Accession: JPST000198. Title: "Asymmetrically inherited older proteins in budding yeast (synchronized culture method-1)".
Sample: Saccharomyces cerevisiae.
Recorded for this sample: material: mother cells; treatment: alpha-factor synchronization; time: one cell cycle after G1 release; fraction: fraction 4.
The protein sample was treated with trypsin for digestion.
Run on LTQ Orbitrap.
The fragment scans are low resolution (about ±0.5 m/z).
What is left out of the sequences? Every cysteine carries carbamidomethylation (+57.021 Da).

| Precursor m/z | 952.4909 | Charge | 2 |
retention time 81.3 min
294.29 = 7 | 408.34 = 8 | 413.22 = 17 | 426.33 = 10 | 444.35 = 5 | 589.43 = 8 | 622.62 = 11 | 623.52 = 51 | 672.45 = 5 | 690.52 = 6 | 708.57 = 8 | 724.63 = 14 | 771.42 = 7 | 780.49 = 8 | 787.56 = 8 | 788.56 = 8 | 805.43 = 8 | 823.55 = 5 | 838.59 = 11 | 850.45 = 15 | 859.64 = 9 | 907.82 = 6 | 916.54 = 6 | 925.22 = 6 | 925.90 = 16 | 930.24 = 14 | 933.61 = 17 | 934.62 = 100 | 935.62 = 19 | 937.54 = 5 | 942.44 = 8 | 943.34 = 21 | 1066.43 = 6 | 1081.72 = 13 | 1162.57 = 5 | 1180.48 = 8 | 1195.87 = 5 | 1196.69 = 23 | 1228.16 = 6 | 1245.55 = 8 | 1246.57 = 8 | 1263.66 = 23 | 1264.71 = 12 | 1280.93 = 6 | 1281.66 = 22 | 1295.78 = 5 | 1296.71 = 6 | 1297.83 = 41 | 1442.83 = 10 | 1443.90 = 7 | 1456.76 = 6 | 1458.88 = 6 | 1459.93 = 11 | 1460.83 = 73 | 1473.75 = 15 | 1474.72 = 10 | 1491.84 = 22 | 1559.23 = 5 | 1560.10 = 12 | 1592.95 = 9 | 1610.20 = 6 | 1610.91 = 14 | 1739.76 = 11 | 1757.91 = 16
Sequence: SVGTVYTDENNTPILFK[+6.0201]
How sure: firm
Molecular formula: C79[13C]6H132N20O29
Explained intensity: 61%
Source protein: Translation machinery-associated protein 64 (TMA64, Q04600)
Location: 52-68
Annotation: 623.52 -> y(5) | 724.63 -> y(6) | 838.59 -> y(7) | 1081.72 -> y(9) | 1196.69 -> y(10) | 1297.83 -> y(11) | 1460.83 -> y(12) | 780.49 -> y(13)++ | 859.64 -> y(15)++ | 444.35 -> b(5) | 708.57 -> b(7) | 823.55 -> b(8) | 1066.43 -> b(10) | 1180.48 -> b(11) | 1281.66 -> b(12) | 1491.84 -> b(14) | 1442.83 -> y(12)-H2O | 426.33 -> b(5)-H2O | 589.43 -> b(6)-H2O | 690.52 -> b(7)-H2O | 805.43 -> b(8)-H2O | 1162.57 -> b(11)-H2O | 1263.66 -> b(12)-H2O | 1473.75 -> b(14)-H2O | 934.62 -> y(8)-H2O or b(9)-H2O | 943.34 -> precursor-H2O++ | 1264.71 -> b(12)-H2O isotope